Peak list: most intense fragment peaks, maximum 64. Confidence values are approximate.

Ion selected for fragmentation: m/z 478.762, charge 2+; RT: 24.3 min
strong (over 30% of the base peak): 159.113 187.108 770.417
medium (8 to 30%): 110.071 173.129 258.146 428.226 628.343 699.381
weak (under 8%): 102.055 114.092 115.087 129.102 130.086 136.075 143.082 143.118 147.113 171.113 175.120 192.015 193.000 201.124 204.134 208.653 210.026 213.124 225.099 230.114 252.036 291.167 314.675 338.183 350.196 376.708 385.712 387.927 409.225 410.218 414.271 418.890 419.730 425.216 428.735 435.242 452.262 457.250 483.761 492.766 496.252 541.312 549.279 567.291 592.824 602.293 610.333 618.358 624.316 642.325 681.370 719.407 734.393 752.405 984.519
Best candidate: SVAASLHSGK, probability 99%
Modified residues: none; Molecular formula: C40H69N13O14; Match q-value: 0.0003; Observed mass: 955.509 Da; Stretches of unproven order: none
Peak labels: imm(H) (110.071); int. AA-CO (115.087); y1-H2O (129.102); y1-NH3 (130.086); int. AA (143.082); int. VA-CO (143.118); y1 (147.113); a2 (159.113); int. VA (171.113); int. SL-CO (173.129); b2 (187.108); int. SL (201.124); y2 (204.134); int. HS (225.099); int. AAS (230.114); b3 (258.146); y3 (291.167); y6++ (314.675); int. SLH (338.183); y7++ (350.196); y8-H2O++ (376.708); y8++ (385.712); y4-H2O (410.218); int. SLHS (425.216); y4 (428.226); y9++ (435.242); y5 (541.312); y6-H2O (610.333); y6 (628.343); y7-H2O (681.370); y7 (699.381); y8-H2O (752.405); y8 (770.417)

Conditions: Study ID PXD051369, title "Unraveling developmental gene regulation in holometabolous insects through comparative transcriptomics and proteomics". The sample analysed here came from Bombyx mori. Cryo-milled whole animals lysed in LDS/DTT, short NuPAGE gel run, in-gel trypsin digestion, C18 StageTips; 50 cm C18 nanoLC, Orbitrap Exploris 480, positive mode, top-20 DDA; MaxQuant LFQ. The sample: material: whole animal; time: pupa, day 3 post-pupation; stage: pupa. The digest was prepared with trypsin. Tandem mass spectra were obtained on Orbitrap Exploris 480 by means of HCD fragmentation.